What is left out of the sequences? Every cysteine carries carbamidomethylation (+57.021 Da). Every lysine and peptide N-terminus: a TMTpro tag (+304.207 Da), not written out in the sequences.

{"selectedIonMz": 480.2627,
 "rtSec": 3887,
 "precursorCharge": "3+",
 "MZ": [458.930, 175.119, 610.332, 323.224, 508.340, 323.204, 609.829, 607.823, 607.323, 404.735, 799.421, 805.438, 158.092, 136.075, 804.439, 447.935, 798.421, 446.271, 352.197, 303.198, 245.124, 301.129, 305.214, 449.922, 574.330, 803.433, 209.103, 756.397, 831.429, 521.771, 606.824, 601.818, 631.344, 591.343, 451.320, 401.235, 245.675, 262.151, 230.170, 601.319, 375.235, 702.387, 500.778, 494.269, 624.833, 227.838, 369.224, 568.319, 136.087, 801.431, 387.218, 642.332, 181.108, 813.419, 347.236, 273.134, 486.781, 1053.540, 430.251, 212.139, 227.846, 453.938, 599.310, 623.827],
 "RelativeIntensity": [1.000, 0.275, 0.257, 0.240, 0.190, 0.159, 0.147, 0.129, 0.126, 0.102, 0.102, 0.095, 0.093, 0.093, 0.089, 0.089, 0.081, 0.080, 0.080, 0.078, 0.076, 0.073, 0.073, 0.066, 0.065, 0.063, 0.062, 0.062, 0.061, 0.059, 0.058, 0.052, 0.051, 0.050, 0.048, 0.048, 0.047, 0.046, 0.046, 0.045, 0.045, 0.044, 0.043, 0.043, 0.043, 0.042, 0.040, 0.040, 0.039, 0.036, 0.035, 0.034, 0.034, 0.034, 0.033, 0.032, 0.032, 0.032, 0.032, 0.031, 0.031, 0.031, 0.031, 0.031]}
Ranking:
  M(ox)REQQALSR [99%]
Explained intensity: 36%
Protein: Procollagen galactosyltransferase 1 (COLGALT1, Q8NBJ5)
Precursor neutral mass: 1437.766 Da
Ions assigned:
ion	m/z
y1-NH3	158.09
y1	175.12
y2-NH3	245.12
y2	262.15
tag ion	305.21
y3	375.24
y4	446.27
precursor-CH4SO^3	458.93
y8^2	494.27
y5	574.33
b8-H2O^2	623.83
y6	702.39
y7-H2O	813.42
y7	831.43

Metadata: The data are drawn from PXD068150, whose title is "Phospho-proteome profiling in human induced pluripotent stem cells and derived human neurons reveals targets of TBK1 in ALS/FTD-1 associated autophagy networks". The sample originates from Homo sapiens. Cell pellets lysed in guanidine HCl, reduced, alkylated, LysC/trypsin digested, TMTpro 18-plex labelled and pooled; TiO2 phosphopeptide enrichment with flow-through kept; high-pH reversed-phase fractionation; Orbitrap LC-MS/MS with HCD MS2. Experimental condition: method: TMTpro 18-plex, Orbitrap HCD MS2. Digest: trypsin. Fragmentation | HCD.